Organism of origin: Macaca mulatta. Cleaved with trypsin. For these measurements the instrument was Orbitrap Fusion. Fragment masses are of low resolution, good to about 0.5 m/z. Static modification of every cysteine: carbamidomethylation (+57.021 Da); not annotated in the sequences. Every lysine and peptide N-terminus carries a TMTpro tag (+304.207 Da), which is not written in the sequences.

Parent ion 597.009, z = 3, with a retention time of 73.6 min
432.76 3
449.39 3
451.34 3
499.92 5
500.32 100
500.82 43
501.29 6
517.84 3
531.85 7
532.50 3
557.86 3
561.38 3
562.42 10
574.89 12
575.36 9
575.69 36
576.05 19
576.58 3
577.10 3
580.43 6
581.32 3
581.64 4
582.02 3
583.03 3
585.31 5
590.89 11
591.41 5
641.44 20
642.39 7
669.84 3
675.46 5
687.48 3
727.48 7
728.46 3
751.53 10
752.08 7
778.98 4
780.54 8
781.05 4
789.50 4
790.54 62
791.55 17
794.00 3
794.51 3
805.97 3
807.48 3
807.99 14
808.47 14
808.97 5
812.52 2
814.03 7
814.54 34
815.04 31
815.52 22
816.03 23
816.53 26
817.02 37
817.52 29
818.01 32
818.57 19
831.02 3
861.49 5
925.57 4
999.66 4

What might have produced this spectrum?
{"GSILDAMRPQQLR": "near certain"}

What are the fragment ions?
- b2, 449.39
- y8 2+, 500.32
- y9 2+, 557.86
- b3, 562.42
- b8 2+, 574.89
- y5, 641.44
- y5 M+1, 642.39
- b4, 675.46
- b11 2+, 751.53
- y6-NH3, 780.54
- b5, 790.54
- b5 M+1, 791.55
- b12 2+, 807.99
- b6, 861.49
- y8, 999.66

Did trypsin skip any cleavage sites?
None.

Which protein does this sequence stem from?
von Willebrand factor A domain containing 1 (LOC114675333, A0A5F7ZMS4), residues 207 to 219 (other genes whose proteins hold it: 2).

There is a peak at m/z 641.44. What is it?
That peak, m/z 641.44, is y5: the last 5 residues (PQQLR), charge 1+.

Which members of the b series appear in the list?
b2, b3, b4, b5, b6, b8, b11 and b12.